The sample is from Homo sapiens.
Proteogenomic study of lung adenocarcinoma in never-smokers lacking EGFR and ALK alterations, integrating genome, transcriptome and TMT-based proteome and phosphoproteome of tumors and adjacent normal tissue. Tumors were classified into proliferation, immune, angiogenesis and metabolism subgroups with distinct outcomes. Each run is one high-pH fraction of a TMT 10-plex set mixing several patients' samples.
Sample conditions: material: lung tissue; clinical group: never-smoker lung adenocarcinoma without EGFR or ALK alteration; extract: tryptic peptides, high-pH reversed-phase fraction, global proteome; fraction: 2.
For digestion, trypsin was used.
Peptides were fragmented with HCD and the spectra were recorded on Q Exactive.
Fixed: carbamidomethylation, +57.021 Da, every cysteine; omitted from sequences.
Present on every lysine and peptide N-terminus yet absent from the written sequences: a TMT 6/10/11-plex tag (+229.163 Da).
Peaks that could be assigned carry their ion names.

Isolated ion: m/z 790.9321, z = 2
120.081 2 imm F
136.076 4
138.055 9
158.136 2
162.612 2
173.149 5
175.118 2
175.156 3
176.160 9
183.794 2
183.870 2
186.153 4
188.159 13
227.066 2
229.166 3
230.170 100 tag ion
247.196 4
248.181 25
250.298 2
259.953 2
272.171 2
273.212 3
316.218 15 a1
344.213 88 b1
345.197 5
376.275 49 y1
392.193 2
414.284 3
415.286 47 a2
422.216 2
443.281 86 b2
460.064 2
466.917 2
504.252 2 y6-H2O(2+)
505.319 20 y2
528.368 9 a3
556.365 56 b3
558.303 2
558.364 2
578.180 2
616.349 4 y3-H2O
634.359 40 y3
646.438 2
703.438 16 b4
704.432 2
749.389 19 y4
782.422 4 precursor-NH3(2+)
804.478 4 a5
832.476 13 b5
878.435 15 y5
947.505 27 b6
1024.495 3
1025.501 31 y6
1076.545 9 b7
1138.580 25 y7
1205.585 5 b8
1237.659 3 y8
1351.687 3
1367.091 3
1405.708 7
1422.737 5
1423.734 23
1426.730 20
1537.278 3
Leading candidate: NVIFEDEEK
Chance of being right: 99%
Lower-ranked matches: none found
Molecular formula: C65[13C]8H115N13[15N]2O23; Monoisotopic mass: 1579.8499 Da; Share of listed intensity explained: 78%; Cleavages seen: 8 of 8; From protein: ADP-ribosylation factor-binding protein GGA1 (GGA1, Q9UJY5); Species: Homo sapiens; Residues the ladder does not order: none